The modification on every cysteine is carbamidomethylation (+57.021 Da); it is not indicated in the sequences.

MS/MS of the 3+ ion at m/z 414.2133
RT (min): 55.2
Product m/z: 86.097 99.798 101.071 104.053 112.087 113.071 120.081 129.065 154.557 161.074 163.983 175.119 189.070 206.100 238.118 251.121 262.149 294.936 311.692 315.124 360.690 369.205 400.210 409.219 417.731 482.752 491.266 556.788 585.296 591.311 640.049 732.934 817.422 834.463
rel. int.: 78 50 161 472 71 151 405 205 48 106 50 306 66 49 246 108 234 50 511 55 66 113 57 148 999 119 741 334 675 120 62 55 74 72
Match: AGMFPDKYRR
ID confidence: 0.99
Modified residues: none
Monoisotopic mass: 1239.6183 Da
Precursor mass error: -0.2 ppm
Intensity explained: 80%
Neutral mass: 1239.618 Da
Labelled peaks: a2 (101.071); imm(M) (104.053); imm(R-NH3) (112.087); imm(F) (120.081); b2 (129.065); GM-CO internal (161.074); y1 (175.119); GM internal (189.070); y4(2+) (311.692); y5-NH3(2+) (360.690); y5(2+) (369.205); y6-NH3(2+) (409.219); y6(2+) (417.731); y7-NH3(2+) (482.752); y7(2+) (491.266); y8(2+) (556.788); y9(2+) (585.296); y6-NH3 (817.422); y6 (834.463)

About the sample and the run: Species listed for the study: Leishmania tarentolae and Trypanosoma cruzi cruzi. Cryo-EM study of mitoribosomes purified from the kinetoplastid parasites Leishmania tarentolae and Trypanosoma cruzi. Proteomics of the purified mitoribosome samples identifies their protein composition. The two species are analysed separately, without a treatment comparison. Digestion of the proteins employed trypsin. Instrument used: Q Exactive.